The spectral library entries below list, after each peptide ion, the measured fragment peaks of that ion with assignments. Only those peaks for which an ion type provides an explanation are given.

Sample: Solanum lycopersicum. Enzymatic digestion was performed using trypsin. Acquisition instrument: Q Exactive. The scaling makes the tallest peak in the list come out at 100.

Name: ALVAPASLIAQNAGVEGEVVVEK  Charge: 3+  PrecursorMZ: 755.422
1. 129.102	45 "y1-H2O+"
2. 147.113	28 "y1+"
3. 157.134	72 "a2+"
4. 185.129	97 "b2+"
5. 200.103	10 "internal-AQ"
6. 201.123	14 "internal-SL"
7. 228.135	6 "internal-AGV"
8. 240.133	8 "internal-APA"
9. 243.109	14 "internal-QN"
10. 256.130	9 "internal-PAS"
11. 258.146	8 "y2-H2O+"
12. 276.156	26 "y2+"
13. 284.197	100 "b3+"
14. 314.143	8 "internal-AQN"
15. 355.234	29 "b4+"
16. 369.214	37 "internal-PASL"
17. 375.225	35 "y3+"
18. 385.207	8 "internal-GEVV"
19. 415.184	9 "internal-VEGE"
20. 474.294	31 "y4+"
21. 482.297	15 "internal-PASLI"
22. 553.333	10 "internal-PASLIA"
23. 670.340	14 "y13-H2O++"
24. 723.438	13 "b8+"
25. 759.428	46 "y7+"
26. 888.466	70 "y8+"
27. 1044.557	80 "y10+"
28. 1115.591	12 "y11+"
29. 1229.632	10 "y12+"
Confidence: very high

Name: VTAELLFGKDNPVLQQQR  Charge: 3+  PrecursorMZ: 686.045
1. 120.081	35 "Imm-F"
2. 169.133	15 "internal-PV-CO"
3. 173.092	19 "internal-TA"
4. 173.129	40 "a2+"
5. 175.119	16 "y1+"
6. 183.113	33 "b2-H2O+"
7. 186.124	13 "internal-GK"
8. 197.129	8 "internal-PV"
9. 201.087	26 "internal-AE"
10. 201.123	38 "b2+"
11. 243.134	12 "internal-EL"
12. 254.149	26 "b3-H2O+"
13. 302.134	22 "internal-TAE"
14. 303.177	11 "y2+"
15. 314.171	41 "internal-AEL"
16. 333.192	7 "internal-FGK"
17. 401.204	14 "b4+"
18. 415.220	15 "internal-TAEL"
19. 431.236	20 "y3+"
20. 434.754	9 "y7++"
21. 448.222	9 "internal-FGKD"
22. 542.271	9 "y4-NH3+"
23. 559.294	45 "y4+"
24. 613.344	8 "y10++"
25. 641.844	19 "y11++"
26. 672.378	100 "y5+"
27. 706.870	8 "y12-NH3++"
28. 715.383	28 "y12++"
29. 771.448	18 "y6+"
30. 771.927	12 "y13++"
31. 772.428	17 "y13++ iso1"
32. 828.462	15 "y14++"
33. 868.500	71 "y7+"
34. 892.988	9 "y15++"
35. 928.499	16 "y16++"
36. 959.542	35 "b9+"
37. 982.538	32 "y8+"
38. 1074.589	5 "b10+"
39. 1097.576	34 "y9+"
40. 1188.639	20 "b11+"
41. 1225.679	7 "y10+"
42. 1265.651	9 "y11-NH3+"
43. 1282.692	19 "y11+"
44. 1429.768	16 "y12+"
Confidence: very high

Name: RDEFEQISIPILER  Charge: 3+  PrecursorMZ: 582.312
1. 120.081	33 "Imm-F"
2. 175.120	15 "y1+"
3. 314.197	7 "y5++"
4. 417.246	10 "y3+"
5. 530.327	9 "y4+"
6. 548.247	16 "b4+"
7. 627.384	100 "y5+"
8. 677.290	29 "b5+"
9. 805.349	35 "b6+"
10. 827.503	29 "y7+"
11. 987.450	32 "b8-H2O+"
12. 1005.463	11 "b8+"
Confidence: very high

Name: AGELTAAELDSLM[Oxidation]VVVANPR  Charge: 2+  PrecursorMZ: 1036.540
1. 129.066	17 "b2+"
2. 175.119	26 "y1+"
3. 187.071	15 "internal-GE"
4. 243.135	10 "internal-EL"
5. 244.130	8 "internal-TAA"
6. 255.145	12 "y2-NH3+"
7. 258.109	74 "b3+"
8. 272.124	8 "internal-AAE"
9. 272.172	58 "y2+"
10. 343.196	9 "a4+"
11. 371.193	11 "b4+"
12. 386.216	40 "y3+"
13. 454.230	27 "b5-H2O+"
14. 457.254	71 "y4+"
15. 472.241	14 "b5+"
16. 525.267	36 "b6-H2O+"
17. 543.278	38 "b6+"
18. 556.320	100 "y5+"
19. 596.308	10 "b7-H2O+"
20. 614.321	25 "b7+"
21. 655.390	54 "y6+"
22. 743.357	13 "b8+"
23. 754.462	28 "y7+"
24. 837.497	30 "y8-CH4SO+"
25. 856.446	11 "b9+"
26. 901.498	46 "y8+"
27. 1014.575	12 "y9+"
28. 1101.599	50 "y10+"
29. 1152.638	86 "y11-CH4SO+"
30. 1216.636	78 "y11+"
31. 1265.729	58 "y12-CH4SO+"
32. 1329.711	79 "y12+"
33. 1394.774	65 "y13-CH4SO+"
34. 1458.753	70 "y13+"
35. 1465.796	86 "y14-CH4SO+"
36. 1529.796	78 "y14+"
37. 1536.845	34 "y15-CH4SO+"
38. 1600.845	45 "y15+"
39. 1637.881	17 "y16-CH4SO+"
40. 1701.890	31 "y16+"
Confidence: very high